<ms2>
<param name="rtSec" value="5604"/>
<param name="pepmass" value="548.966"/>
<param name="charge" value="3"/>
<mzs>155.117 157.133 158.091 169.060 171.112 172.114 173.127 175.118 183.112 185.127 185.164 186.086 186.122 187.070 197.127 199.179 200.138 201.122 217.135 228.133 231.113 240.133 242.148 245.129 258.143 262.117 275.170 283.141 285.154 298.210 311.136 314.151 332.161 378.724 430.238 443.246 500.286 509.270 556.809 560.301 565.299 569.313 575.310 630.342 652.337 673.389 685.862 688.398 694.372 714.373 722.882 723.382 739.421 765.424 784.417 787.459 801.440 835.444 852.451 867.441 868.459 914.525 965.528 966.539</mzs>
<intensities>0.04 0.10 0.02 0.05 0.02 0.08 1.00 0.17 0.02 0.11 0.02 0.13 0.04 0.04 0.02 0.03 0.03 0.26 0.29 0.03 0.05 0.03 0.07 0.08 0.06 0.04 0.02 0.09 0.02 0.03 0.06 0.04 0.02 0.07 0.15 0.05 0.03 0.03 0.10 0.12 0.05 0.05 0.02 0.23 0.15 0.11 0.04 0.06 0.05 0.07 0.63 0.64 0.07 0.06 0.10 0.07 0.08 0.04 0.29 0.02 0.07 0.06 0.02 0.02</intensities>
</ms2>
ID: SLGQFNLEGIRPASR
Est. probability: 0.99
Molecular formula: C71H117N23O22; Calculated mass: 1643.8744 Da; Cleavages seen: 8 of 14; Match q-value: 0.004; Residues whose order the peaks leave open: S1-L2, N6-L7, G9-R11, P12-S14
Fragment matches: 158.091 y1-NH3; 169.060 int EG-H2O; 171.112 int LG; 173.127 a2; 175.118 y1; 183.112 b2-H2O; 186.086 int GQ; 187.070 int EG; 200.138 int NL-CO; 201.122 b2; 228.133 int NL; 240.133 b3-H2O; 258.143 b3; 262.117 int FN; 378.724 y7^2+; 430.238 y4; 443.246 y8^2+; 556.809 y10^2+; 569.313 y5-NH3; 630.342 y11^2+; 685.862 y12-NH3^2+; 694.372 y12^2+; 714.373 y13-NH3^2+; 722.882 y13^2+; 723.382 y13^2+ isotope; 739.421 y7-NH3; 868.459 y8-NH3

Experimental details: Proteins were proteolysed with trypsin. The mass spectrometer was Q Exactive.